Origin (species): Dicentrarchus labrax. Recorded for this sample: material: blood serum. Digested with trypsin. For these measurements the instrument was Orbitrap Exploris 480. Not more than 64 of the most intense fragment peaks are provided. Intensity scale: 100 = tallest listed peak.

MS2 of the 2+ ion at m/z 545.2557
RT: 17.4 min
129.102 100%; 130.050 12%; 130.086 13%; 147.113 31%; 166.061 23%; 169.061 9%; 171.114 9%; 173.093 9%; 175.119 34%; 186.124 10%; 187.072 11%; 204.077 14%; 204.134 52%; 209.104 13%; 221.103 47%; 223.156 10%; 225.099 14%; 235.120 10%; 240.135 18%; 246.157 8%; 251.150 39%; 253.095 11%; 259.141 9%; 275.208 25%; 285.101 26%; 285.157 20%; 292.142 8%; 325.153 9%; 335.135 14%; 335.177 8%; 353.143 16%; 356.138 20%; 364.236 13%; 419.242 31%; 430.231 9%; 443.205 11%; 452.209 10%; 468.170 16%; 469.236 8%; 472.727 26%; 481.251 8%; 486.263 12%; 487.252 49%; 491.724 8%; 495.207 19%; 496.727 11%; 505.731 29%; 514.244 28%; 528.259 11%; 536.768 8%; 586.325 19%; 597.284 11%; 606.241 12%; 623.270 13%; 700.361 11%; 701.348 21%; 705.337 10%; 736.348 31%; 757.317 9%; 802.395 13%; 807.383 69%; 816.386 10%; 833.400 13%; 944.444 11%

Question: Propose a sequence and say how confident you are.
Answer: EGTTDVGPQ(deam)GK (almost certain, 98%)

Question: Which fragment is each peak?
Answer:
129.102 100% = y1-H2O; 130.050 12% = n/a; 130.086 13% = y1-NH3; 147.113 31% = y1; 166.061 23% = n/a; 169.061 9% = b2-H2O; 171.114 9% = n/a; 173.093 9% = n/a; 175.119 34% = n/a; 186.124 10% = y2-H2O; 187.072 11% = b2; 204.077 14% = n/a; 204.134 52% = y2; 209.104 13% = n/a; 221.103 47% = n/a; 223.156 10% = n/a; 225.099 14% = n/a; 235.120 10% = n/a; 240.135 18% = n/a; 246.157 8% = n/a; 251.150 39% = n/a; 253.095 11% = n/a; 259.141 9% = n/a; 275.208 25% = n/a; 285.101 26% = n/a; 285.157 20% = n/a; 292.142 8% = n/a; 325.153 9% = n/a; 335.135 14% = n/a; 335.177 8% = n/a; 353.143 16% = n/a; 356.138 20% = n/a; 364.236 13% = n/a; 419.242 31% = n/a; 430.231 9% = y4; 443.205 11% = n/a; 452.209 10% = n/a; 468.170 16% = n/a; 469.236 8% = n/a; 472.727 26% = n/a; 481.251 8% = n/a; 486.263 12% = n/a; 487.252 49% = y5; 491.724 8% = n/a; 495.207 19% = n/a; 496.727 11% = n/a; 505.731 29% = n/a; 514.244 28% = n/a; 528.259 11% = n/a; 536.768 8% = n/a; 586.325 19% = y6; 597.284 11% = n/a; 606.241 12% = n/a; 623.270 13% = n/a; 700.361 11% = n/a; 701.348 21% = y7; 705.337 10% = n/a; 736.348 31% = n/a; 757.317 9% = n/a; 802.395 13% = y8; 807.383 69% = n/a; 816.386 10% = n/a; 833.400 13% = n/a; 944.444 11% = n/a